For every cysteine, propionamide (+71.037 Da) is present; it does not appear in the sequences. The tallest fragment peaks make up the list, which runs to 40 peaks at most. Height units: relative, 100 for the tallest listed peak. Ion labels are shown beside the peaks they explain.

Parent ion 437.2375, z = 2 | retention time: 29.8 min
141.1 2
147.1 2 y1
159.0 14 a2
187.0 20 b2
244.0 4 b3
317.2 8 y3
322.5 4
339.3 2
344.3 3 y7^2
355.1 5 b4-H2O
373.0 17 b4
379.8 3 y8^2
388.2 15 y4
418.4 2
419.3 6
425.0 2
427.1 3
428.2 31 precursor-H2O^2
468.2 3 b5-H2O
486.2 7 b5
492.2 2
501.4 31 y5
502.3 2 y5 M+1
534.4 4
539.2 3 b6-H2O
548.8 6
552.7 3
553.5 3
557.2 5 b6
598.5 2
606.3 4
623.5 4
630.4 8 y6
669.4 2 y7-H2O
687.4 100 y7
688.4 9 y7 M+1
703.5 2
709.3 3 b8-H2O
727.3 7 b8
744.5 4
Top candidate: DAGEIAGLK 0.99
PTMs: none
Calculated mass: 872.4603 Da
Mass error: +0.1 ppm
Cleavages seen: 7 of 8
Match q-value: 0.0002

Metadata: Sample details: run type: fraction series; organism: Methanosaeta and Candidatus Velamenicoccus archaeovorus (enrichment culture); material: cells; medium: methanogenic medium with limonene as carbon source; extract: 10 000 S pellet (10kS cells); fraction: gel slice 02. Proteins were digested with trypsin. Fragmentation: CID; instrument: LTQ Orbitrap Velos. Low-resolution MS/MS; allow 0.5 m/z on fragment masses.